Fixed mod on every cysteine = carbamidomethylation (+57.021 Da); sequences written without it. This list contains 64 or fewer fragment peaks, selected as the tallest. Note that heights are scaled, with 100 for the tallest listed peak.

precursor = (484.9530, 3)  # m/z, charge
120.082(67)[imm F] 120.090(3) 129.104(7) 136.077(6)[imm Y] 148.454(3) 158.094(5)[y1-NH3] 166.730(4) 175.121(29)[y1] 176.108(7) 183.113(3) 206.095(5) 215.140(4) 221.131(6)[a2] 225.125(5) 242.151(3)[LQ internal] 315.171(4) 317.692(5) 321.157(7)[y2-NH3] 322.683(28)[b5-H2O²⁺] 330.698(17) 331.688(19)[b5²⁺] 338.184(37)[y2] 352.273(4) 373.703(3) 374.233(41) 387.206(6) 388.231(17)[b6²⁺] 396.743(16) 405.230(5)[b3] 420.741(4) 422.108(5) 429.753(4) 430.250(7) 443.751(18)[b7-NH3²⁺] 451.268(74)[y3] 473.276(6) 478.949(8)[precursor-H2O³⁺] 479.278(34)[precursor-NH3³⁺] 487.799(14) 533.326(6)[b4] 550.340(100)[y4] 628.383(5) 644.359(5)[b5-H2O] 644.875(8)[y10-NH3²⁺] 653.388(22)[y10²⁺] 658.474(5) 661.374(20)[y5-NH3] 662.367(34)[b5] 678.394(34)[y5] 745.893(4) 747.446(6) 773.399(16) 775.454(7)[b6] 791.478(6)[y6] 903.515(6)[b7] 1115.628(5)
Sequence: FTRKELQVLYR
P(correct): 0.99
Chemical formula: C67H109N19O17
Calculated mass: 1451.8249 Da
Matched intensity: 74%
Taxon: Homo sapiens
Precursor neutral mass: 1451.837 Da

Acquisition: Species of origin: Homo sapiens. Digestion was done with trypsin. Fragmentation by HCD.